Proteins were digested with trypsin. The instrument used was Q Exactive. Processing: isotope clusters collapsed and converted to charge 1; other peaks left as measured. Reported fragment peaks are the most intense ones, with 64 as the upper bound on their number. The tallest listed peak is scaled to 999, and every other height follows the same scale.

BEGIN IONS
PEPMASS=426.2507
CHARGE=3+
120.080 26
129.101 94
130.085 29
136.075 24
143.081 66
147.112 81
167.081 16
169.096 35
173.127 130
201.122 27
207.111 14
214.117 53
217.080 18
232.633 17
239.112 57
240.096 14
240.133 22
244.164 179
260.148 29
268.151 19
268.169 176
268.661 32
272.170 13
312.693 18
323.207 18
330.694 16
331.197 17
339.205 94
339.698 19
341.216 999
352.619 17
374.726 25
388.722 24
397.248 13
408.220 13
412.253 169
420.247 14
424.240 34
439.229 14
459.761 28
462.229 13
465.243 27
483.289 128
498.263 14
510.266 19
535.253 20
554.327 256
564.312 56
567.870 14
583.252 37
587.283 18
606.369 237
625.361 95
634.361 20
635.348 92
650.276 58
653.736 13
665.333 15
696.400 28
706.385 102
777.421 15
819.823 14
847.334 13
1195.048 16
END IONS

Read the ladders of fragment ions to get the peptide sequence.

For precursor m/z 426.2507 and charge 3+: neutral mass 1275.730 Da.

We read the y series from the C-terminus, starting from water plus a proton (19.018):
y1 147.112: +128.094 = K
y2 244.164: +97.052 = P
y3 341.216: +97.052 = P
y4 412.253: +71.037 = A
y5 483.289: +71.036 = A
y6 554.327: +71.038 = A
y7 625.361: +71.034 = A
y8 696.400: +71.039 = A
Mass difference, last y ion to MH+: 580.34 = residues not identified by this step

Putting the steps together: <gap 580.34>AAAAAPPK. This is not a full sequence.

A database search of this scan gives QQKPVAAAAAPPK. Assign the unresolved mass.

580.34 = QQKPV (calculated 580.333)
Peptide mass: 1275.730 Da (calculated).

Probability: 0.99
Ion assignments: y3 = 341.216; y6 = 554.327; y2 = 244.164; y4 = 412.253; y5 = 483.289; b7-NH3 = 706.385; y7 = 625.361; y1-H2O = 129.101; b6-NH3 = 635.348; y1 = 147.112; internal AA = 143.081; b2-H2O = 239.112; b5-NH3 = 564.312; internal AAA = 214.117; internal AP = 169.096; b9-H2O^2 = 424.240; y1-NH3 = 130.085; y8 = 696.400; b10-H2O^2 = 459.761; b4-NH3 = 465.243; b8-H2O^2 = 388.722; internal AAP = 240.133; b6-H2O = 634.361; y3-H2O = 323.207; b4-H2O^2 = 232.633; b8-NH3 = 777.421; parent-H2O^3 = 420.247; b2-NH3 = 240.096